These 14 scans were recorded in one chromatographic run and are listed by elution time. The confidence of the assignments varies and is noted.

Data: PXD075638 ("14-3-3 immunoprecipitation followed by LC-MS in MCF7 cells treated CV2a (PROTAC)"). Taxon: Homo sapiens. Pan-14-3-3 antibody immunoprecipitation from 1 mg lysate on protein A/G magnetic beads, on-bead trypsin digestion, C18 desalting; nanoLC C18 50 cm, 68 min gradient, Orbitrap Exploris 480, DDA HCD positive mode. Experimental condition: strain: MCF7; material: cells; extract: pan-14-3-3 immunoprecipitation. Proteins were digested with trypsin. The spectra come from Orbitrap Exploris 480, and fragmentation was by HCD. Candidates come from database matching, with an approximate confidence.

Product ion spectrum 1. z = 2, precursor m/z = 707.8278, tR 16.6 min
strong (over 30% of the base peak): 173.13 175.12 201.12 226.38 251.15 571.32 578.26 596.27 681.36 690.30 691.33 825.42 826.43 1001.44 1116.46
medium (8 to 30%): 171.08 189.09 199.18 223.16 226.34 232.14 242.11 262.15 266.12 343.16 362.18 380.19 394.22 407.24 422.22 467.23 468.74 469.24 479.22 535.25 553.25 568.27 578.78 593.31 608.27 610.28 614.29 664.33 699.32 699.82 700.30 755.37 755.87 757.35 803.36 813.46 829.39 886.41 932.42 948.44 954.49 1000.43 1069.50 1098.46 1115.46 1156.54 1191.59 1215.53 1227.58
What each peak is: none made
Top candidate: unidentified

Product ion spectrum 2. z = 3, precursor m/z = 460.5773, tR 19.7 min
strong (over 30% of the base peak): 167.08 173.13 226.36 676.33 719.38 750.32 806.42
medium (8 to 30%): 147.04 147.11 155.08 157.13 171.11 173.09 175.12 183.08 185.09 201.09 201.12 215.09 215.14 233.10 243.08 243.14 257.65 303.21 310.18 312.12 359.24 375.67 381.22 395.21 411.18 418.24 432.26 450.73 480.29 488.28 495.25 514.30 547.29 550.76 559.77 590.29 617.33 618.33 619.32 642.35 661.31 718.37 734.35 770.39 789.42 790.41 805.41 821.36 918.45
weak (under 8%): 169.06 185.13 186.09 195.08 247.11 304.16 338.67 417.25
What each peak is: [(147.11, "y1"), (310.18, "y2"), (381.22, "y3"), (480.29, "y4"), (450.73, "b8^2"), (185.09, "b3-NH3^2")]
Top candidate: K[Carbamidomethyl]EAAENSLVAYK
Estimated probability: 15%
Not ruled out: KEAAE[Carbamidomethyl]NSLVAYK 5%; KE[Carbamidomethyl]AAENSLVAYK 5%; [Carbamidomethyl]-KEAAENSLVAYK 5%

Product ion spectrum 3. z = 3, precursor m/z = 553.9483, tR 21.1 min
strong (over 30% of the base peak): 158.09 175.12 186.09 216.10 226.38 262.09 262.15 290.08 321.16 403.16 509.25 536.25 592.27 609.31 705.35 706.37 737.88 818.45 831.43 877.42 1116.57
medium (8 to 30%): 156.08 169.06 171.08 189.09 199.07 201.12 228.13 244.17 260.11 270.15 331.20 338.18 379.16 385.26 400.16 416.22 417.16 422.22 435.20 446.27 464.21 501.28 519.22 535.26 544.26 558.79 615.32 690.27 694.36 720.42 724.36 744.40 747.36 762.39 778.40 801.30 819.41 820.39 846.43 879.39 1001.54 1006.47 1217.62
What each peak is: [(244.17, "y2"), (744.40, "y6"), (831.43, "y7"), (416.22, "y7^2"), (1001.54, "y9"), (1116.57, "y10"), (558.79, "y10^2"), (1217.62, "y11"), (609.31, "y11^2"), (694.36, "y13^2"), (737.88, "y14^2"), (186.09, "b2"), (169.06, "b2-NH3"), (158.09, "a2"), (216.10, "internal ASG")]
Top candidate: NASGLTN[Deamidated]GLSSQERPK
Estimated probability: 99%
Monoisotopic mass: 1658.8224 Da

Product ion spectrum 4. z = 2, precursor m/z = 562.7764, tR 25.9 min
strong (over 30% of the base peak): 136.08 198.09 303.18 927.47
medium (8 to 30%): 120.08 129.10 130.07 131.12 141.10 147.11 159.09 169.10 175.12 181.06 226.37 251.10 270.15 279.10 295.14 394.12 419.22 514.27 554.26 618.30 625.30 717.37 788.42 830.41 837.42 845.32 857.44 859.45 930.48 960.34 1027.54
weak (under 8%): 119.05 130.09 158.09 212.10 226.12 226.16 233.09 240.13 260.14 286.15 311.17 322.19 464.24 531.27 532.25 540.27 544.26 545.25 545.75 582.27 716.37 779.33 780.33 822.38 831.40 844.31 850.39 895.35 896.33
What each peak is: [(147.11, "y1"), (837.42, "y8"), (419.22, "y8^2"), (850.39, "b7"), (129.10, "y1-H2O"), (130.09, "y1-NH3"), (260.14, "a2"), (554.26, "parent-NH3^2"), (159.09, "W immonium")]
Top candidate: WTPEHAQAGK
Estimated probability: 45%

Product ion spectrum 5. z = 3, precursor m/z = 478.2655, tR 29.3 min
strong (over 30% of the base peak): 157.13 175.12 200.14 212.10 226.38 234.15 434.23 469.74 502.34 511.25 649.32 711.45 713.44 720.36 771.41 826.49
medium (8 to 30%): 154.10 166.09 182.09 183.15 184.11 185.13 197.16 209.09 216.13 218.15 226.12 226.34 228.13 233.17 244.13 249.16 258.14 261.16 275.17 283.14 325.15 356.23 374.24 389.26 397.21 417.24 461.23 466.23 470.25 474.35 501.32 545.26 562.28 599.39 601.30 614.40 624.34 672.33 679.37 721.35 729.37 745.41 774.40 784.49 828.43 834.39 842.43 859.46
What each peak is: [(234.15, "y2"), (434.23, "y4"), (562.28, "y5"), (649.32, "y6"), (720.36, "y7"), (834.39, "y8"), (466.23, "y9^2"), (389.26, "b3"), (502.34, "b4"), (599.39, "b5"), (713.44, "b6"), (216.13, "y2-H2O"), (545.26, "y5-NH3"), (474.35, "a4"), (283.14, "internal PNA")]
Top candidate: KFLIPNASQAESK
Estimated probability: 99%
Monoisotopic mass: 1431.7722 Da

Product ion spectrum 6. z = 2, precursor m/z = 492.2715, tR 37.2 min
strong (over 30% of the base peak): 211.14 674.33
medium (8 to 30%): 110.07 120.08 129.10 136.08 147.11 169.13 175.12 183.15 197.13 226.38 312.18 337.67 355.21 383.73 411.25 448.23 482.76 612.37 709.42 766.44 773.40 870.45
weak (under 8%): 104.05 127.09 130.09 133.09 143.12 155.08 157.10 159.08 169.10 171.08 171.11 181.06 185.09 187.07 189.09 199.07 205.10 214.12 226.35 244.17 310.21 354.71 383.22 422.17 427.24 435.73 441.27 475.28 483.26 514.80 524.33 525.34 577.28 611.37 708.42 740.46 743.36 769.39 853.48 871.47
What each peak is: [(175.12, "y1"), (448.23, "y4"), (577.28, "y5"), (674.33, "y6"), (337.67, "y6^2"), (773.40, "y7"), (870.45, "y8"), (435.73, "y8^2"), (211.14, "b2"), (310.21, "b3"), (183.15, "a2"), (483.26, "parent-H2O^2"), (169.13, "internal PV-CO"), (197.13, "internal PV"), (104.05, "M immonium")]
Top candidate: LPVPEAMAR
Estimated probability: 99%
Monoisotopic mass: 982.5270 Da

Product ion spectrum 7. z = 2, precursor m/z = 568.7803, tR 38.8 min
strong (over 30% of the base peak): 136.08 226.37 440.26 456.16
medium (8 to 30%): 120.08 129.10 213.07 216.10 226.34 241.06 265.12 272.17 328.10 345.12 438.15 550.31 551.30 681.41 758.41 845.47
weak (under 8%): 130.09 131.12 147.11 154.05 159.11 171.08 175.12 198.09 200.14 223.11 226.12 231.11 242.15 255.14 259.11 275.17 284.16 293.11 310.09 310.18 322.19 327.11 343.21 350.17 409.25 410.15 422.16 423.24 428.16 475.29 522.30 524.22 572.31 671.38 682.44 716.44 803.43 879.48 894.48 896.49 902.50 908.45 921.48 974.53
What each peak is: [(175.12, "y1"), (272.17, "y2"), (343.21, "y3"), (440.26, "y4"), (681.41, "y6"), (896.49, "y8"), (241.06, "b2"), (328.10, "b3"), (456.16, "b4"), (255.14, "y2-NH3"), (423.24, "y4-NH3"), (879.48, "y8-NH3"), (310.09, "b3-H2O"), (438.15, "b4-H2O"), (213.07, "a2"), (428.16, "a4"), (198.09, "internal SQ-H2O"), (216.10, "internal SQ"), (226.12, "internal QP"), (242.15, "internal QL")]
Top candidate: C[Pyro-carbamidomethyl]PSQLQPAPR
Estimated probability: 75%

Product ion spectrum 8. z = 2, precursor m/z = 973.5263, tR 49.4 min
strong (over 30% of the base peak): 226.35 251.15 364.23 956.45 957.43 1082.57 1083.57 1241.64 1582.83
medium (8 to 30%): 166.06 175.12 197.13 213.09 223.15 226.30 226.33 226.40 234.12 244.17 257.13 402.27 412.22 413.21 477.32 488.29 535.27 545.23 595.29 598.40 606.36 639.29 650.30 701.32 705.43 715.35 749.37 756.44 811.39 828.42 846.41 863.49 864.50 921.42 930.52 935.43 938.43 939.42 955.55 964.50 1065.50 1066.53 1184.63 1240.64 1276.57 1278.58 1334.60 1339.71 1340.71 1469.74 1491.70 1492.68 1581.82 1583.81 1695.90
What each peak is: [(244.17, "y2"), (488.29, "y4"), (1083.57, "y10"), (1241.64, "y12"), (1340.71, "y13"), (1469.74, "y14"), (1582.83, "y15"), (1695.90, "y16"), (251.15, "b2"), (364.23, "b3"), (477.32, "b4"), (606.36, "b5"), (705.43, "b6"), (863.49, "b8"), (1066.53, "y10-NH3"), (223.15, "a2")]
Top candidate: LHIIEVGTPPTGN[Deamidated]QPFPK
Estimated probability: 25%
Not ruled out: LHIIEVGTPPTGNQ[Deamidated]PFPK 10%

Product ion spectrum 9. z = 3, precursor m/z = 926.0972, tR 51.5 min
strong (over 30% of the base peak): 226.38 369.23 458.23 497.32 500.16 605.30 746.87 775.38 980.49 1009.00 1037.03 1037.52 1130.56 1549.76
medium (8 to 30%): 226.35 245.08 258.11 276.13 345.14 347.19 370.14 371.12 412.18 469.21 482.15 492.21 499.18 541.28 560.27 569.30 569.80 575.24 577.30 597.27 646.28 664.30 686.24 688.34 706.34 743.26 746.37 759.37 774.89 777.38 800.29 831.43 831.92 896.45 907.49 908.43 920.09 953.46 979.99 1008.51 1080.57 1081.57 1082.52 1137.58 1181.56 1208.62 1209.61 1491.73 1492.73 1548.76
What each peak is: [(369.23, "y3"), (497.32, "y4"), (541.28, "y9^2"), (569.80, "y10^2"), (1209.61, "y11"), (1492.73, "y14"), (746.87, "y14^2"), (1549.76, "y15"), (775.38, "y15^2"), (831.92, "y16^2"), (896.45, "y17^2"), (980.49, "y19^2"), (1009.00, "y20^2"), (1037.52, "y21^2"), (1130.56, "y22^2"), (370.14, "b4-H2O"), (371.12, "b4-NH3"), (500.16, "b5-NH3"), (686.24, "b6-NH3"), (743.26, "b7-NH3"), (800.29, "b8-NH3"), (920.09, "parent-H2O^3"), (245.08, "internal DE")]
Top candidate: QGSDEWGGPAELGPGEAGPGWQ[Deamidated]DKPPR
Estimated probability: 55%

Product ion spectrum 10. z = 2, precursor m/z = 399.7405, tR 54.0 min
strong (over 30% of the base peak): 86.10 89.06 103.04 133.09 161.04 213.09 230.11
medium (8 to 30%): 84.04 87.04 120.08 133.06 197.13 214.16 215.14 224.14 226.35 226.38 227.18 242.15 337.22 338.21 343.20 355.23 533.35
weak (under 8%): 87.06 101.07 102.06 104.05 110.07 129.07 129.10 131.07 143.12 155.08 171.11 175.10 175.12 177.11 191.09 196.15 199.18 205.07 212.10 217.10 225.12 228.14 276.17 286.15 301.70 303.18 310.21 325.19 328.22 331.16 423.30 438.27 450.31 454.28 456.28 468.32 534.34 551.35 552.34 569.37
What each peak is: [(133.06, "y1"), (230.11, "y2"), (331.16, "y3"), (242.15, "b2"), (355.23, "b3"), (468.32, "b4"), (569.37, "b5"), (212.10, "y2-H2O"), (213.09, "y2-NH3"), (224.14, "b2-H2O"), (225.12, "b2-NH3"), (337.22, "b3-H2O"), (338.21, "b3-NH3"), (450.31, "b4-H2O"), (551.35, "b5-H2O"), (552.34, "b5-NH3"), (101.07, "a1"), (214.16, "a2"), (197.13, "internal LT-H2O"), (199.18, "internal LL-CO"), (215.14, "internal LT"), (227.18, "internal LL"), (310.21, "internal LLT-H2O"), (328.22, "internal LLT"), (84.04, "Q-NH3 immonium"), (86.10, "L/I immonium"), (87.06, "N immonium")]
Top candidate: QLLLTPN
Estimated probability: 98%
Monoisotopic mass: 797.4647 Da

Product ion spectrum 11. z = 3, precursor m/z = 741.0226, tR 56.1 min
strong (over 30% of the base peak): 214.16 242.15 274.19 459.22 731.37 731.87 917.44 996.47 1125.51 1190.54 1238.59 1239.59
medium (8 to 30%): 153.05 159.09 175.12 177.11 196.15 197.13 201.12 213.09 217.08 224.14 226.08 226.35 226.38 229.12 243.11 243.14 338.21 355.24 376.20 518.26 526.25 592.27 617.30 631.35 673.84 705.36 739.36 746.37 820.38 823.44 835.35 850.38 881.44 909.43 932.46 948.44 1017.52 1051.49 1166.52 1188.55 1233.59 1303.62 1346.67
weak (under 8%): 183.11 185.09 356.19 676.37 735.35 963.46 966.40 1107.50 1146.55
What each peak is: [(175.12, "y1"), (676.37, "y6"), (823.44, "y7"), (1017.52, "y9"), (1146.55, "y10"), (1233.59, "y11"), (617.30, "y11^2"), (1346.67, "y12"), (673.84, "y12^2"), (739.36, "y13^2"), (881.44, "y16^2"), (229.12, "b2"), (201.12, "a2")]
Top candidate: LDETGNLMISEGHFASETIR via the M+1 peak
Estimated probability: 70%
Not ruled out: LDETGN[Deamidated]LMISEGHFASETIR 15%
Probably co-isolated: NQLAEKDEFDIPDLTDNSR (3+, m/z 740.69): b2 243.11, b3 356.19, y3 376.20, y5 592.27, y6 705.36, y7 820.38, y8 917.44, b10 1190.54, b11 1303.62

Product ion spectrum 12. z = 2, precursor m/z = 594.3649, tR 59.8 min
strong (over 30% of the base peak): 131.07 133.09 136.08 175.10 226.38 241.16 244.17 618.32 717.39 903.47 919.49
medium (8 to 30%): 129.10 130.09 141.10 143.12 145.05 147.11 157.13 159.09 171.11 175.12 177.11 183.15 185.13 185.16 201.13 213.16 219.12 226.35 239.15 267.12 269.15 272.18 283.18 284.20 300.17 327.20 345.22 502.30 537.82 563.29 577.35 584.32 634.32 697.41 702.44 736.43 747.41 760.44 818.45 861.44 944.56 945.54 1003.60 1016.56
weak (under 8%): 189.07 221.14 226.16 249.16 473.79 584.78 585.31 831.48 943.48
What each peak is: [(147.11, "y1"), (244.17, "y2"), (736.43, "y6"), (473.79, "y8^2"), (1003.60, "y9"), (502.30, "y9^2"), (537.82, "y10^2"), (185.13, "b2"), (702.44, "b7"), (944.56, "b9"), (129.10, "y1-H2O"), (130.09, "y1-NH3"), (226.16, "y2-H2O"), (157.13, "a2")]
Top candidate: LAGPLHILEPK
Estimated probability: 99%
Monoisotopic mass: 1186.7074 Da

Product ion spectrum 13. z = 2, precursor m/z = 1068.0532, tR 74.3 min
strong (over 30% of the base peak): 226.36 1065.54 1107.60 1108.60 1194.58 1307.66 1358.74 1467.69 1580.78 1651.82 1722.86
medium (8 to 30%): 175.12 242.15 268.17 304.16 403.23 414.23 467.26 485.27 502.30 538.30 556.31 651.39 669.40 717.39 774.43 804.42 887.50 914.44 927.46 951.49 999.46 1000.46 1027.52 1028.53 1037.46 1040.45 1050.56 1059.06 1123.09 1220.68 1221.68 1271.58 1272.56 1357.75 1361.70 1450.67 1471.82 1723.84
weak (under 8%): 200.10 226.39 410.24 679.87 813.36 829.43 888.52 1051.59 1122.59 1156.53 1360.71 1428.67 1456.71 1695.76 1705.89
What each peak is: [(175.12, "y1"), (888.52, "y7"), (1051.59, "y8"), (1108.60, "y9"), (1221.68, "y10"), (1358.74, "y11"), (679.87, "y11^2"), (1471.82, "y12"), (1705.89, "y14"), (914.44, "b8"), (1027.52, "b9"), (1360.71, "b12"), (1059.06, "parent-H2O^2"), (1028.53, "b9 isotope")]
Top candidate: EAQTSFLHLGYLPN[Deamidated]QLFR
Estimated probability: 40%
Not ruled out: EAQTSFLHLGYLPNQ[Deamidated]LFR 10%

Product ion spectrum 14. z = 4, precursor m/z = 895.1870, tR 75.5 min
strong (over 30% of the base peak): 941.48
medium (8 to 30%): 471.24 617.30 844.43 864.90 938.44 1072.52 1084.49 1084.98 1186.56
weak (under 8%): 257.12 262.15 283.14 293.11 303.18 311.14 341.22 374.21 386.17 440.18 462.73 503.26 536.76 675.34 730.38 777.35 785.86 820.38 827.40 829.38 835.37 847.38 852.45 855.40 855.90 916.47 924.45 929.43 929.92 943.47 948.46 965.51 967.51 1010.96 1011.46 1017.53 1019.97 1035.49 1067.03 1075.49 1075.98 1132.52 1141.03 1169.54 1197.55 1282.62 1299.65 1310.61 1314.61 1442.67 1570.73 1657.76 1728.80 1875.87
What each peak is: [(262.15, "y2"), (675.34, "y7"), (835.37, "y8"), (948.46, "y9"), (1035.49, "y10")]
Top candidate: SLRDPNPEHEPEPTLDTVDTIALSLC[Carbamidomethyl]GGLADSR via the M+2 peak
Estimated probability: 35%
Not ruled out: SLRDPN[Deamidated]PEHEPEPTLDTVDTIALSLC[Carbamidomethyl]GGLADSR via the M+1 peak 20%